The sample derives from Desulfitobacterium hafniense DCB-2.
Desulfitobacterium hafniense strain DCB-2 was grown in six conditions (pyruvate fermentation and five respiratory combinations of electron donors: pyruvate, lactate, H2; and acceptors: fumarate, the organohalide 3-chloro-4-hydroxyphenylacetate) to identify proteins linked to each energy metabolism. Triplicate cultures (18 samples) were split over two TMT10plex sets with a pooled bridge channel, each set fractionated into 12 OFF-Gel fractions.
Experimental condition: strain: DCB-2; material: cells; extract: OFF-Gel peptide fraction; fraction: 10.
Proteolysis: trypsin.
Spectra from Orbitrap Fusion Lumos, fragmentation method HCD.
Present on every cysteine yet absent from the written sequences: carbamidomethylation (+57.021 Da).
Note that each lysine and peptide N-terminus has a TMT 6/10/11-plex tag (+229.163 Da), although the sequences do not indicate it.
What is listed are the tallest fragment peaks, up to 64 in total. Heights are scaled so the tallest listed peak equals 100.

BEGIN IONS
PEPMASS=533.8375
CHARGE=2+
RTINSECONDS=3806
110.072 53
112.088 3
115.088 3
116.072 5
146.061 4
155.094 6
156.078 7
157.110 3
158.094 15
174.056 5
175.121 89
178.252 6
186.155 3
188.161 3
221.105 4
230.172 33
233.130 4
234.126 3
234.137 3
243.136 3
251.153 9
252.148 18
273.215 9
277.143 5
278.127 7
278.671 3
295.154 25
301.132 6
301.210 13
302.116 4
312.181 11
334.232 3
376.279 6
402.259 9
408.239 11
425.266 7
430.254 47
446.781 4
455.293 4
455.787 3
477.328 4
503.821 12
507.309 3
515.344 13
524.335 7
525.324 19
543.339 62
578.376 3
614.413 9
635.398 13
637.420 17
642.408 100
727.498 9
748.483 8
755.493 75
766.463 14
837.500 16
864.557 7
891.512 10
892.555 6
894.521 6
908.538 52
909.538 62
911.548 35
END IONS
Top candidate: AEIVLHR
Conf.: very strong, 99%
PTMs: only the fixed ones; Elemental formula: C45[13C]4H84N13[15N]O12; Explained intensity: 68%; Backbone bonds with an ion: 6 of 6; Neutral mass: 1065.660 Da
Peak annotations:
ion	m/z
b4	642.41
y1	175.12
b5	755.49
b3	543.34
imm. H	110.07
b2	430.25
cleaved tag	230.17
y2-NH3	295.15
prec-NH3++	525.32
y5	637.42
y1-NH3	158.09
y6	766.46
b1	301.21
a3	515.34
y3-NH3	408.24
y2	312.18
a2	402.26
a4	614.41
internal-LH	251.15
a5	727.50
a1	273.22
y4	524.34
y3	425.27
a6	864.56
b6	892.56
internal-EIVL	455.29
b6++	446.78
y1-H2O	157.11
y4-NH3	507.31
imm. R-NH3	112.09
internal-EI	243.14